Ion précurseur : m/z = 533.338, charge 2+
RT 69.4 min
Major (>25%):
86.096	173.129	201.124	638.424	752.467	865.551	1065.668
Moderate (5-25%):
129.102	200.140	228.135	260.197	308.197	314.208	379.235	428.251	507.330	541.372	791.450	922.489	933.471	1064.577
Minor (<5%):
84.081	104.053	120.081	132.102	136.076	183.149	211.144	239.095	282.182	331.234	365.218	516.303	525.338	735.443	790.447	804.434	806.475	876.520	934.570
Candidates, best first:
- SIINPPIAKI - 0.99
Share of listed intensity explained: 83%; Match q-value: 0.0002; Measured neutral mass: 1064.661 Da
Assignments: 84.08 imm K-NH3, 86.10 imm L/I, 132.10 y1, 173.13 a2, 183.15 int. PI-CO, 200.14 int. AK, 201.12 b2, 211.14 int. PI, 228.14 int. IN, 260.20 y2, 282.18 int. PIA, 308.20 int. PPI, 314.21 b3, 331.23 y3, 379.24 int. PPIA, 428.25 b4, 507.33 int. PPIAK, 541.37 y5, 638.42 y6, 735.44 b7, 752.47 y7, 806.48 b8, 865.55 y8, 934.57 b9, 1065.67 parent

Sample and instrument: Sample from Homo sapiens. The sample: run type: fraction series; strain: SK-N-MC expressing HLA-A*02:01; material: cells; health: Ewing sarcoma; treatment: untreated; extract: HLA class I peptides (bb7.2 immunoprecipitation); fraction: 4. Prep note: protease digestion skipped. Analysis was carried out on Orbitrap Fusion.